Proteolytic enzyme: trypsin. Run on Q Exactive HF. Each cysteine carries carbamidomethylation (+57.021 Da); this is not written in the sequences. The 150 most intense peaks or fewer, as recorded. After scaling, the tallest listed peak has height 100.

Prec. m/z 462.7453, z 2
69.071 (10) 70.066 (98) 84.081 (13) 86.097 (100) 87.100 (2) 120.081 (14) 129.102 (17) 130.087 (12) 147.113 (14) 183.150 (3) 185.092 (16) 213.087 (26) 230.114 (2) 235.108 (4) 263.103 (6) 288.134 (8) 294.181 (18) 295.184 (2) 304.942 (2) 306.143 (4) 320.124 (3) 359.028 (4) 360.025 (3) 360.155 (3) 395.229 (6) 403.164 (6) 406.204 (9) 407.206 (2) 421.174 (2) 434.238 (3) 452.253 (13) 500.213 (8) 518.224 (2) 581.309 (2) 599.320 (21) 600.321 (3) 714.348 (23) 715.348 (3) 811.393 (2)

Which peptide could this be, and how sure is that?
IPDFGTFK (99%)

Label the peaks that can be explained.
70.066 = imm P, 84.081 = imm K-NH3, 86.097 = imm L/I, 87.100 = imm L/I M+1, 120.081 = imm F, 129.102 = y1-H2O, 130.087 = y1-NH3, 147.113 = y1, 183.150 = a2, 185.092 = PD-CO internal, 213.087 = PD internal, 235.108 = DF-CO internal, 263.103 = DF internal, 288.134 = FGT-H2O internal, 294.181 = y2, 295.184 = y2 M+1, 306.143 = FGT internal, 320.124 = DFG internal, 360.155 = PDF internal, 395.229 = y3, 406.204 = y7^2, 421.174 = DFGT internal, 434.238 = y4-H2O, 452.253 = y4, 518.224 = PDFGT internal, 581.309 = y5-H2O, 599.320 = y5, 600.321 = y5 M+1, 714.348 = y6, 715.348 = y6 M+1, 811.393 = y7

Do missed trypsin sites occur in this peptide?
No missed cleavages.

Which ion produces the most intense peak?
Ion imm L/I is the peak at m/z 86.097: the immonium ion of leucine or isoleucine.

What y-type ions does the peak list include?
y1, y2, y3, y4, y5, y6 and y7.